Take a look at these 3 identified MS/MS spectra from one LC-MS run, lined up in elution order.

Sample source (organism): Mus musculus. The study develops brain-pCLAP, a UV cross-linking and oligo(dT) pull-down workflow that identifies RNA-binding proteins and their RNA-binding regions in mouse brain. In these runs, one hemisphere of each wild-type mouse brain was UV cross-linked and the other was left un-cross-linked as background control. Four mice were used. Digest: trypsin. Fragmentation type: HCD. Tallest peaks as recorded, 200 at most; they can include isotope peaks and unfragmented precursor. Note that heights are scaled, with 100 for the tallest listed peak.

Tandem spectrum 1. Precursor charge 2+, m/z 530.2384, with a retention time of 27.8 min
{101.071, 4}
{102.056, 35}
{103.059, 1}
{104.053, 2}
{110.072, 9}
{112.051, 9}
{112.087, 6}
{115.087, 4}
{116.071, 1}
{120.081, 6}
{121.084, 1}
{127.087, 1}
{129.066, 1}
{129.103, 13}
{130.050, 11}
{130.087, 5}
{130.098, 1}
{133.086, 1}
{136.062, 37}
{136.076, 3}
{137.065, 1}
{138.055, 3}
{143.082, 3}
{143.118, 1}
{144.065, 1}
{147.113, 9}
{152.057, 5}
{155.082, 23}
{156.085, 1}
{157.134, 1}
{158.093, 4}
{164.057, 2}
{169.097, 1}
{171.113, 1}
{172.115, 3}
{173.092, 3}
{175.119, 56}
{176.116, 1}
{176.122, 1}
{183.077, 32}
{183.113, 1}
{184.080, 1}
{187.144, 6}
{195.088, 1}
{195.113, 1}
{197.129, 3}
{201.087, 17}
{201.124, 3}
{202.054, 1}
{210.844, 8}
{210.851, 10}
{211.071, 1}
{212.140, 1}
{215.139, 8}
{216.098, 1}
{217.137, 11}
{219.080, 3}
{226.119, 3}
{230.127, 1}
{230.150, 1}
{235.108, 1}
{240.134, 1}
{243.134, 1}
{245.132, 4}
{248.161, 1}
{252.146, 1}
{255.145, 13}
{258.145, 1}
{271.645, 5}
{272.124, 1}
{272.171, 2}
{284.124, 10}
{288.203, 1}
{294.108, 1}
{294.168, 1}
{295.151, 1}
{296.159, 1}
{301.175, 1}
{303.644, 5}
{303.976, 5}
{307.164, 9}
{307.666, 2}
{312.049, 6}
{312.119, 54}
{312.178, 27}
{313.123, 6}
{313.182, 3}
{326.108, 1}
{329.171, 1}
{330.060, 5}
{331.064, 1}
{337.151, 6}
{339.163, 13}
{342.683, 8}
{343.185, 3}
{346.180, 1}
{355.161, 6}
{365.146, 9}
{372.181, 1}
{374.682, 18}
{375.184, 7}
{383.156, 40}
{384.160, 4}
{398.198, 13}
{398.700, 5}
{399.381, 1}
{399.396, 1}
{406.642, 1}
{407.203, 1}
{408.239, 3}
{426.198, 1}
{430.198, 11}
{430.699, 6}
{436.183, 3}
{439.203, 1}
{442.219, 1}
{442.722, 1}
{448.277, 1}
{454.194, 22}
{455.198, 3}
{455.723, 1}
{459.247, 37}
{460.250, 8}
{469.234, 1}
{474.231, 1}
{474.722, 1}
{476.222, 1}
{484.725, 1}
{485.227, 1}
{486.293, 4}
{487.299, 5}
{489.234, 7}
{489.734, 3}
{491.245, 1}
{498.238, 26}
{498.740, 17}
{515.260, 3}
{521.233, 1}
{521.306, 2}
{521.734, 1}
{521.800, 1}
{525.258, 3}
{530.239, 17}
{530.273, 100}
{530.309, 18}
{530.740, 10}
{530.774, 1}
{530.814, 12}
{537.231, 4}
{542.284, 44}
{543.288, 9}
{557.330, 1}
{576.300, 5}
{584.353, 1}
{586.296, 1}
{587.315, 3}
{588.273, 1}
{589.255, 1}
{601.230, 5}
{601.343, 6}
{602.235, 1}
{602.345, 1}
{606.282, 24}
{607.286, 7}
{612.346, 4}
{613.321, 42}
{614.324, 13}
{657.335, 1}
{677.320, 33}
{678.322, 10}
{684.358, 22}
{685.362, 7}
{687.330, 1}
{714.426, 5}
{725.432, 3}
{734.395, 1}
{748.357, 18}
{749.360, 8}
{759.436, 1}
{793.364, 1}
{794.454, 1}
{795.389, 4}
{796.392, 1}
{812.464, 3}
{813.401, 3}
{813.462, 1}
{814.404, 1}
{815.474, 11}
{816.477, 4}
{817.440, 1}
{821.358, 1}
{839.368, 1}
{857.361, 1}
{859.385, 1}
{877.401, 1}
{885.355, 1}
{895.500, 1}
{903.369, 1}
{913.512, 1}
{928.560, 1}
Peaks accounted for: 175.119 = y1+ +R, 312.178 = y2+ +H, 459.247 = y3+ +F, 606.282 = y4+ +M[Oxidation], 303.644 = y4++, 677.320 = y5+ +A, 339.163 = y5++, 748.357 = y6+ +A, 374.682 = y6++, 859.385 = y7+ +E[Dehydrated], 430.198 = y7++, 201.087 = b2+ +EA, 312.119 = b3+ +E[Dehydrated], 383.156 = b4+ +A, 454.194 = b5+ +A, 601.230 = b6+ +M[Oxidation], 885.355 = b8+ +FH, 158.093 = y1-NH3+, 294.168 = y2-H2O+, 295.151 = y2-NH3+, 442.219 = y3-NH3+, 542.284 = y4-CH4SO+, 588.273 = y4-H2O+, 589.255 = y4-NH3+, 271.645 = y4-CH4SO++, 613.321 = y5-CH4SO+, 307.164 = y5-CH4SO++, 684.358 = y6-CH4SO+, 342.683 = y6-CH4SO++, 795.389 = y7-CH4SO+, 398.198 = y7-CH4SO++, 183.077 = b2-H2O+, 294.108 = b3-H2O+, 365.146 = b4-H2O+, 436.183 = b5-H2O+, 537.231 = b6-CH4SO+, 821.358 = b8-CH4SO+, 102.056 = a1+, 173.092 = a2+, 284.124 = a3+, 355.161 = a4+, 426.198 = a5+, 857.361 = a8+, 498.238 = prec-CH4SO++, 521.233 = prec-H2O++, 530.239 = prec++, 115.087 = int. AA-CO, 143.082 = int. AA, 219.080 = int. AM[Oxidation], 104.053 = imm. M, 110.072 = imm. H, 112.087 = imm. R-NH3, 120.081 = imm. F, 103.059 = a1+ isotope, 121.084 = imm. F isotope, 176.122 = y1+ isotope, 184.080 = b2-H2O+ isotope, 307.666 = y5-CH4SO++ isotope, 313.123 = b3+ isotope, 313.182 = y2+ isotope, 343.185 = y6-CH4SO++ isotope, 375.184 = y6++ isotope, 384.160 = b4+ isotope, 398.700 = y7-CH4SO++ isotope, 430.699 = y7++ isotope, 455.198 = b5+ isotope, 460.250 = y3+ isotope, 498.740 = prec-CH4SO++ isotope, 521.734 = prec-H2O++ isotope, 530.740 = prec++ isotope, 543.288 = y4-CH4SO+ isotope, 602.235 = b6+ isotope, 607.286 = y4+ isotope, 614.324 = y5-CH4SO+ isotope, 678.322 = y5+ isotope, 685.362 = y6-CH4SO+ isotope, 749.360 = y6+ isotope, 796.392 = y7-CH4SO+ isotope
Candidate peptides:
- EAE[Dehydrated]AAM[Oxidation]FHR - highly likely
- E[Dehydrated]AEAAM[Oxidation]FHR - less likely
The peaks do not settle the modification site.
Modified residues: dehydration on E3 and oxidation on M6 | Calculated mass: 1058.4604 Da | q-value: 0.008

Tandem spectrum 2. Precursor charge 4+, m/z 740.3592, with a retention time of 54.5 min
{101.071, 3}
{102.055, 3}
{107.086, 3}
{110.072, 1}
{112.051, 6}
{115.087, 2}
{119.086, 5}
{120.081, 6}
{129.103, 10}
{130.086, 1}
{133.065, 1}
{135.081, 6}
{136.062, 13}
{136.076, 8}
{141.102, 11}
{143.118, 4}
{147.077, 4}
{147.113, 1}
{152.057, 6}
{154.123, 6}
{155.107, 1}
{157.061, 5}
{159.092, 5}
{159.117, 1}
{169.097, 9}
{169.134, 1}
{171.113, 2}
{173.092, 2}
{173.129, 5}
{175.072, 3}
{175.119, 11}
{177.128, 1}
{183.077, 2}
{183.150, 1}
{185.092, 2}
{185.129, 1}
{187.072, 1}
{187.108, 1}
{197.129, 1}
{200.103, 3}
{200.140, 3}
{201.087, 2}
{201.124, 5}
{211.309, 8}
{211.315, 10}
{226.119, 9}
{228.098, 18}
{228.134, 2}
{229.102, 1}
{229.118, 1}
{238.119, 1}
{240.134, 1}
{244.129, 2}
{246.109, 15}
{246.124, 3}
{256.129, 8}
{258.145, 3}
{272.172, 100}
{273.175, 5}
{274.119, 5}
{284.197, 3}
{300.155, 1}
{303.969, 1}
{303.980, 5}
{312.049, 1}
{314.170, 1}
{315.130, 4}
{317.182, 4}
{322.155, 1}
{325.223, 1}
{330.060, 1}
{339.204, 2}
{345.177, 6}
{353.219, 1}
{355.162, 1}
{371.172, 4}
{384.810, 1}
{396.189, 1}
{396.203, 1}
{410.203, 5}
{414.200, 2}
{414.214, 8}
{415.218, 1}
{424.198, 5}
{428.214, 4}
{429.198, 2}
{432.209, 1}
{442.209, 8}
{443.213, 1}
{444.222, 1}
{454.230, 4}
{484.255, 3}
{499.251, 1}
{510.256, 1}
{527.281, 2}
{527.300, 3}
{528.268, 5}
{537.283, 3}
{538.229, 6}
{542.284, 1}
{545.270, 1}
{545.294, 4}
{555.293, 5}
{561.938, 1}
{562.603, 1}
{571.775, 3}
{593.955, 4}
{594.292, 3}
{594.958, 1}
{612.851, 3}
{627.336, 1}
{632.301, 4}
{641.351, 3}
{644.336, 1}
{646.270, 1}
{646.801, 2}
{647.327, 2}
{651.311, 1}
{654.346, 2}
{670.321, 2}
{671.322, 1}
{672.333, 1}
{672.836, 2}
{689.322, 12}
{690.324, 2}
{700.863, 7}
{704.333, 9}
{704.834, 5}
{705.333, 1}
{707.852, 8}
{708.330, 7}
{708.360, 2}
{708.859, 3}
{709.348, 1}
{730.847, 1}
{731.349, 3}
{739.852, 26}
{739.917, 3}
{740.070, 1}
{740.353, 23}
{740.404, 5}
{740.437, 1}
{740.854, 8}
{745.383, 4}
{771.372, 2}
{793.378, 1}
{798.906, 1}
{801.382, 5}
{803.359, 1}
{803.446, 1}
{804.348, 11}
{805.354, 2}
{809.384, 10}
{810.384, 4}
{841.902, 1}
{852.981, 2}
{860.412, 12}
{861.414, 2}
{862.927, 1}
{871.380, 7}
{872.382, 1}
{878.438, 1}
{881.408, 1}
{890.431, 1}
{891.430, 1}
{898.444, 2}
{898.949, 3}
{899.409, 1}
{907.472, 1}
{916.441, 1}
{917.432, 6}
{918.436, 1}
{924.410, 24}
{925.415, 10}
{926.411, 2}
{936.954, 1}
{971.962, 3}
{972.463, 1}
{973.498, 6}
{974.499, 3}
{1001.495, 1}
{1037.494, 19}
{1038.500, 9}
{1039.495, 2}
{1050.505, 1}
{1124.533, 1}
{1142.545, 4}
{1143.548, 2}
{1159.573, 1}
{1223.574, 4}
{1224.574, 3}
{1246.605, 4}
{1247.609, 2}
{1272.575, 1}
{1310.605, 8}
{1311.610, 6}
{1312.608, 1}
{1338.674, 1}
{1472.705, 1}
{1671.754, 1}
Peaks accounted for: 175.119 = y1+ +R, 272.172 = y2+ +P, 444.222 = y4+ +GD, 545.270 = y5+ +T, 632.301 = y6+ +S, 689.322 = y7+ +G, 804.348 = y8+ +N[Deamidated], 917.432 = y9+ +L, 1142.545 = y11+ +PQ, 571.775 = y11++, 1338.674 = y13+ +PV, 862.927 = y16++ +EEK, 898.444 = y17++ +A, 971.962 = y18++ +M[Oxidation], 175.072 = b2+ +SS, 246.109 = b3+ +A, 345.177 = b4+ +V, 432.209 = b5+ +S, 545.294 = b6+ +L, 916.441 = b10+, 1124.533 = y11-H2O+, 157.061 = b2-H2O+, 228.098 = b3-H2O+, 414.200 = b5-H2O+, 527.281 = b6-H2O+, 899.409 = b10-NH3+, 801.382 = b16-H2O++, 147.077 = a2+, 317.182 = a4+, 240.134 = int. SAV-H2O, 258.145 = int. SAV, 314.170 = int. LAE, 315.130 = int. AEN, 325.223 = int. KPV, 339.204 = int. PQL, 428.214 = int. LAEN, 454.230 = int. PQLN[Deamidated], 101.071 = imm. Q, 102.055 = imm. E, 229.102 = b3-H2O+ isotope, 273.175 = y2+ isotope, 690.324 = y7+ isotope, 805.354 = y8+ isotope, 898.949 = y17++ isotope, 918.436 = y9+ isotope, 972.463 = y18++ isotope, 1143.548 = y11+ isotope
Candidate peptides:
- SSAVSLAENGVM[Oxidation]AEEKPVPQLN[Deamidated]GSTGDPR as its M+1 isotope - highly likely
Modified residues: oxidation on M12 and deamidation on N22 | Calculated mass: 2956.4084 Da

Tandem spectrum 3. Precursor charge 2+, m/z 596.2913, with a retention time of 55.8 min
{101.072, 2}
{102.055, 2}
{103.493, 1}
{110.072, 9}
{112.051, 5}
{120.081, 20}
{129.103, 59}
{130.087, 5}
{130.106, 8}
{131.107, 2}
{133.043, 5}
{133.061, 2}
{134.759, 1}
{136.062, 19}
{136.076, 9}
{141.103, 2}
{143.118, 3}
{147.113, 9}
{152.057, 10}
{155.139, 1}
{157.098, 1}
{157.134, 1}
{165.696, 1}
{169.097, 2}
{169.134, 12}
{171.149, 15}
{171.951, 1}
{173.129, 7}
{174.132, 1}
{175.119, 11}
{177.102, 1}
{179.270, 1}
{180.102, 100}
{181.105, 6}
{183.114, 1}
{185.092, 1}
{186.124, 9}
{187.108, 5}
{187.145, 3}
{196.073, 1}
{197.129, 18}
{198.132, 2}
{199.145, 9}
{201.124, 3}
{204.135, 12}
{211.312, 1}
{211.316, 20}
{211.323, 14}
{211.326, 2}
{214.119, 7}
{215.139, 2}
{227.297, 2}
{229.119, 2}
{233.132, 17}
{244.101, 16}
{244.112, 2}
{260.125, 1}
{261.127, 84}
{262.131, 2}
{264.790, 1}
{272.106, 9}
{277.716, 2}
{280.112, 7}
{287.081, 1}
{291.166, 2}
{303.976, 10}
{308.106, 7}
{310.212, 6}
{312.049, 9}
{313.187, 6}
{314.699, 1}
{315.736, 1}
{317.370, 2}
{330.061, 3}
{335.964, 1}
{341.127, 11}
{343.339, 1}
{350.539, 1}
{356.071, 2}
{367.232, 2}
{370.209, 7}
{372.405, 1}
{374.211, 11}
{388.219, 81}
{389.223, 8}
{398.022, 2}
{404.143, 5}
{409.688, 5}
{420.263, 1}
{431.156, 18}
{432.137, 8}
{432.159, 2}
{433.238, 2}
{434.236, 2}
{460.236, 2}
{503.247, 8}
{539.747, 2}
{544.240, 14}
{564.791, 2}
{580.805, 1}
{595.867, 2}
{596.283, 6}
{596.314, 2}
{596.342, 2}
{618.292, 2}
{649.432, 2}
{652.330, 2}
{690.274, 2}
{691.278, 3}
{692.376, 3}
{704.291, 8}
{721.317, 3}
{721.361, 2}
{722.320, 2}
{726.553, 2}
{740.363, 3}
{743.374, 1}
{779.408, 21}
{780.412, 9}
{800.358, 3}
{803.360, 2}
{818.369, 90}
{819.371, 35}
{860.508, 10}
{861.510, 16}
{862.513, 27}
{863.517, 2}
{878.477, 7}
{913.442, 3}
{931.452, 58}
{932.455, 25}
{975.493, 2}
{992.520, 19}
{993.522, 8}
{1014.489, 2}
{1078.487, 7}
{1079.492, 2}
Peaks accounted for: 147.113 = y1+ +K, 204.135 = y2+ +G, 291.166 = y3+ +S, 388.219 = y4+ +P, 503.247 = y5+ +D, 721.317 = y6+ +W[Dioxidation], 818.369 = y7+ +P, 409.688 = y7++, 931.452 = y8+ +L, 1078.487 = y9+ +M[Oxidation], 539.747 = y9++, 261.127 = b2+ +IM[Oxidation], 374.211 = b3+ +L, 129.103 = y1-H2O+, 130.087 = y1-NH3+, 186.124 = y2-H2O+, 187.108 = y2-NH3+, 370.209 = y4-H2O+, 704.291 = y6-NH3+, 800.358 = y7-H2O+, 913.442 = y8-H2O+, 1014.489 = y9-CH4SO+, 197.129 = b2-CH4SO+, 310.212 = b3-CH4SO+, 740.363 = b6-CH4SO+, 233.132 = a2+, 431.156 = int. PW[Dioxidation]D, 544.240 = int. LPW[Dioxidation]D, 130.106 = y1-H2O+ isotope, 198.132 = b2-CH4SO+ isotope, 262.131 = b2+ isotope, 389.223 = y4+ isotope, 432.159 = int. PW[Dioxidation]D isotope, 722.320 = y6+ isotope, 819.371 = y7+ isotope, 932.455 = y8+ isotope, 1079.492 = y9+ isotope
Candidate peptides:
- IM[Oxidation]LPW[Dioxidation]DPSGK - highly likely
Modified residues: oxidation on M2 and dioxidation on W5 | Calculated mass: 1190.5642 Da | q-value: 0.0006